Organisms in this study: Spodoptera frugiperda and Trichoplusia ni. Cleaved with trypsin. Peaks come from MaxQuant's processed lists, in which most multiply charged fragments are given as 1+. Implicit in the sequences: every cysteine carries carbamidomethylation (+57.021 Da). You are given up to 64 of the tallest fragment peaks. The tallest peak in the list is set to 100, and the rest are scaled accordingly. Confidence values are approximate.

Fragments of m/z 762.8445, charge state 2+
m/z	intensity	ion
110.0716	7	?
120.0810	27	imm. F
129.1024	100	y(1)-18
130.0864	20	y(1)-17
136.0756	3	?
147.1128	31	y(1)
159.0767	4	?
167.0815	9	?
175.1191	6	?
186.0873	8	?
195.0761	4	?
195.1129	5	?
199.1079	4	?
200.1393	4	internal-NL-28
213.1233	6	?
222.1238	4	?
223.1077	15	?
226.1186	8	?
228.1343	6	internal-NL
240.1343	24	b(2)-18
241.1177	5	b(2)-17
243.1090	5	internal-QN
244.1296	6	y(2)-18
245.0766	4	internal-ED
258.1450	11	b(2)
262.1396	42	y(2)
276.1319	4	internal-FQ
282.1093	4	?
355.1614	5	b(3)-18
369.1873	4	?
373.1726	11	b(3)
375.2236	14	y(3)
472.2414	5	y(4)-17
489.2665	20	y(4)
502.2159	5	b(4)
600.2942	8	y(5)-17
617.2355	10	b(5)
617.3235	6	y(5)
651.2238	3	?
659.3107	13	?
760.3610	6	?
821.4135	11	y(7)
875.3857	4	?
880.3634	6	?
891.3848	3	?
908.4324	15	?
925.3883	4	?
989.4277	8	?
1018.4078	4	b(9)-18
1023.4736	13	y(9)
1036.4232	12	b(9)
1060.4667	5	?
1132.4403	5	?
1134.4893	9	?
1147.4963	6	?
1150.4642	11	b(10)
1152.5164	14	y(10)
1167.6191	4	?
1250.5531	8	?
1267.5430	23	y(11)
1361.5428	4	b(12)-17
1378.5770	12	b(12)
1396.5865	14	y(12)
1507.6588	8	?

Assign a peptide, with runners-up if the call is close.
{"KEDEDSGFQNLDK": "99%"}

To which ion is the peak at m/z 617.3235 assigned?
The ion at m/z 617.3235 is y(5), corresponding to the last 5 residues (QNLDK), charge 1+.

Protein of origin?
Coatomer subunit gamma (SFRICE_023703, A0A2H1VY70, Spodoptera frugiperda), residues 7 to 19; it is shared, with other genes numbering 1.